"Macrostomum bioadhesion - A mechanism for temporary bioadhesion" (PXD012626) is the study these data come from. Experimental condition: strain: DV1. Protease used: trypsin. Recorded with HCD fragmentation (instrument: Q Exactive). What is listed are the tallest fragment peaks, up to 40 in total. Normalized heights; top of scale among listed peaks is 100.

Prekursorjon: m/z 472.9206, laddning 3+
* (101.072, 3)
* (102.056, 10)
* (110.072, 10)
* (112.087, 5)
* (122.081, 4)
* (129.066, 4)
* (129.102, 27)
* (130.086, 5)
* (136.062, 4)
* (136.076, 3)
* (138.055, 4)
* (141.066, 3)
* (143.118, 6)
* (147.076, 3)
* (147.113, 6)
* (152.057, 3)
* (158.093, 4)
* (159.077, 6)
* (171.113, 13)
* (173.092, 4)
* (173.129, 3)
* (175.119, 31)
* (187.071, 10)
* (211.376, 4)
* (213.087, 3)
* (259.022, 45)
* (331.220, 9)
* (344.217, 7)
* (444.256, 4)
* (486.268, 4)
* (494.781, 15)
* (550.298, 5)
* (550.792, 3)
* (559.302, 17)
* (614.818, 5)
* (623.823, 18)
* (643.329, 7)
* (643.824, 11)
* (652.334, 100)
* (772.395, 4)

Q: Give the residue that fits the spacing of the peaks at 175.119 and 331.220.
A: gap=156.101; residue=arginine (R); residue mass=156.101

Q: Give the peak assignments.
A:
175.119  y(1)+
331.220  y(2)+
344.217  y(5)++
444.256  y(7)++
494.781  y(8)++
559.302  y(9)++
623.823  y(10)++
652.334  y(11)++
171.113  b(2)+
158.093  y(1)-NH3+
486.268  y(8)-NH3++
550.298  y(9)-H2O++
550.792  y(9)-NH3++
614.818  y(10)-H2O++
643.329  y(11)-H2O++
643.824  y(11)-NH3++
143.118  a(2)+
159.077  GE-CO internal
173.092  TA internal
187.071  GE internal
102.056  immonium E
112.087  immonium R-NH3

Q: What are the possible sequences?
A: IGEETAEVKERR - confident

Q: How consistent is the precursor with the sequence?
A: The theoretical m/z is 472.9196, which gives an error of +2.2 ppm.

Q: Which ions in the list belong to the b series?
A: b2.

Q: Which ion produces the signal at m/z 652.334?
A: m/z 652.334 is y(11)++: the last 11 residues (GEETAEVKERR), charge 2+.

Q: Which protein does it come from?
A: Histidine kinase/HSP90-like ATPase domain-containing protein (BOX15_Mlig026879g2, A0A267DKT5), residues 597 to 608; it is shared, with other genes numbering 5.